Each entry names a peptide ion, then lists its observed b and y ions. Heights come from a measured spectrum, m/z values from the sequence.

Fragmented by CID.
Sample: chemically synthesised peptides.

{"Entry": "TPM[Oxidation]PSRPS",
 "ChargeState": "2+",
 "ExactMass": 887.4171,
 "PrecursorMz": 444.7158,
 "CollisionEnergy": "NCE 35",
 "msms": [[199.11, 7, "b2"], [203.10, 5, "y2"], [272.15, 3, "y5^2+"], [343.67, 2, "b6^2+"], [346.14, 100, "b3"], [359.20, 3, "y3"], [392.19, 1, "b7^2+"], [394.19, 67, "y7^2+"], [543.29, 75, "y5"], [686.33, 4, "b6"], [690.32, 19, "y6"]]}

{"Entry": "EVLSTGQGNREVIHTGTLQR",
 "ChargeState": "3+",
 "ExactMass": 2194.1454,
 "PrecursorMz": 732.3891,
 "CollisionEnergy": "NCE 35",
 "msms": [[229.12, 9, "b2"], [303.18, 6, "y2"], [342.20, 4, "b3"], [406.72, 25, "y7^2+"], [416.26, 6, "y3"], [429.23, 2, "b4"], [463.26, 11, "y8^2+"], [512.80, 23, "y9^2+"], [517.31, 11, "y4"], [521.77, 30, "b10^2+"], [530.28, 4, "b5"], [574.33, 43, "y5"], [577.32, 11, "y10^2+"], [586.29, 21, "b11^2+"], [587.30, 6, "b6"], [635.82, 8, "b12^2+"], [655.37, 13, "y11^2+"], [675.38, 89, "y6"], [712.39, 17, "y12^2+"], [715.36, 38, "b7"], [740.90, 15, "y13^2+"], [760.89, 32, "b14^2+"], [804.93, 13, "y14^2+"], [811.42, 19, "b15^2+"], [812.44, 49, "y7"], [833.44, 70, "y15^2+"], [883.97, 62, "y16^2+"], [890.45, 6, "b17^2+"], [925.52, 28, "y8"], [927.48, 94, "y17^2+"], [946.99, 6, "b18^2+"], [984.02, 100, "y18^2+"], [1011.02, 25, "b19^2+"], [1024.59, 8, "y9"], [1033.56, 4, "y19^2+"], [1042.53, 13, "b10"], [1153.63, 8, "y10"], [1171.57, 8, "b11"], [1270.64, 6, "b12"], [1383.72, 19, "b13"]]}

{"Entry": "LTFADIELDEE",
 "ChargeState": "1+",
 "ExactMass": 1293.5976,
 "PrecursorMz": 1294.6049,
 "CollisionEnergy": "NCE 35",
 "msms": [[505.21, 2, "y4"], [548.27, 8, "b5"], [634.26, 9, "y5"], [661.36, 26, "b6"], [747.34, 5, "y6"], [790.40, 56, "b7"], [862.37, 5, "y7"], [903.48, 45, "b8"], [933.40, 12, "y8"], [1018.51, 74, "b9"], [1080.47, 14, "y9"], [1147.55, 100, "b10"], [1181.52, 4, "y10"]]}

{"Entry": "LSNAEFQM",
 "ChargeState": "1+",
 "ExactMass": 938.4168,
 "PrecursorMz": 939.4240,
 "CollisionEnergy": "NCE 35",
 "msms": [[278.12, 2, "y2"], [315.17, 3, "b3"], [386.20, 3, "b4"], [425.19, 13, "y3"], [515.25, 30, "b5"], [554.23, 6, "y4"], [625.27, 8, "y5"], [662.31, 57, "b6"], [739.31, 16, "y6"], [790.37, 100, "b7"], [826.34, 2, "y7"]]}

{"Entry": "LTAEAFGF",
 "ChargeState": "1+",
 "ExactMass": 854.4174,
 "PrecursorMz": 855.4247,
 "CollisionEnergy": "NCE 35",
 "msms": [[286.18, 1, "b3"], [370.18, 9, "y3"], [415.22, 14, "b4"], [441.21, 19, "y4"], [486.26, 35, "b5"], [570.26, 19, "y5"], [633.32, 100, "b6"], [641.29, 17, "y6"], [690.35, 52, "b7"], [742.34, 2, "y7"]]}

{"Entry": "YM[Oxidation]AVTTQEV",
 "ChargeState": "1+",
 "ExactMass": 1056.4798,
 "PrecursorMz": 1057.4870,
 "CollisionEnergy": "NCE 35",
 "msms": [[311.11, 4, "b2"], [375.19, 5, "y3"], [382.14, 17, "b3"], [476.24, 6, "y4"], [481.21, 30, "b4"], [577.28, 33, "y5"], [582.26, 19, "b5"], [676.35, 14, "y6"], [683.31, 24, "b6"], [747.39, 30, "y7"], [811.37, 58, "b7"], [894.42, 4, "y8"], [940.41, 100, "b8"]]}

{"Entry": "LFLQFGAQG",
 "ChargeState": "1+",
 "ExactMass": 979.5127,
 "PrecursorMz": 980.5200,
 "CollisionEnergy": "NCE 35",
 "msms": [[479.22, 15, "y5"], [502.30, 5, "b4"], [607.28, 8, "y6"], [649.37, 22, "b5"], [706.39, 8, "b6"], [720.37, 14, "y7"], [777.43, 55, "b7"], [867.44, 1, "y8"], [905.49, 100, "b8"]]}

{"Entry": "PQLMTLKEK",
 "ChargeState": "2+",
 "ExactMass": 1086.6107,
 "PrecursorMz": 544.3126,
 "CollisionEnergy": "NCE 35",
 "msms": [[226.12, 41, "b2"], [276.16, 5, "y2"], [339.20, 21, "b3"], [404.25, 5, "y3"], [470.24, 7, "b4"], [471.26, 7, "b8^2+"], [495.79, 10, "y8^2+"], [517.33, 11, "y4"], [571.29, 3, "b5"], [618.38, 18, "y5"], [684.37, 7, "b6"], [749.42, 45, "y6"], [812.47, 8, "b7"], [862.51, 100, "y7"], [941.51, 10, "b8"], [990.57, 9, "y8"]]}

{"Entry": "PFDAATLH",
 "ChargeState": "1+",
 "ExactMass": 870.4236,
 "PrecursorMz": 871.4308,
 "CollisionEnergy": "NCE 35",
 "msms": [[269.16, 3, "y2"], [360.16, 42, "b3"], [370.21, 13, "y3"], [431.19, 16, "b4"], [441.25, 11, "y4"], [502.23, 34, "b5"], [512.28, 42, "y5"], [603.28, 45, "b6"], [627.31, 68, "y6"], [716.36, 100, "b7"]]}

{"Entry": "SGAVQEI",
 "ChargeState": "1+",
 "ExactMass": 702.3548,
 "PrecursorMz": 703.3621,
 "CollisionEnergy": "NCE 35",
 "msms": [[216.10, 4, "b3"], [315.17, 13, "b4"], [389.20, 27, "y3"], [443.22, 38, "b5"], [488.27, 9, "y4"], [559.31, 4, "y5"], [572.27, 100, "b6"]]}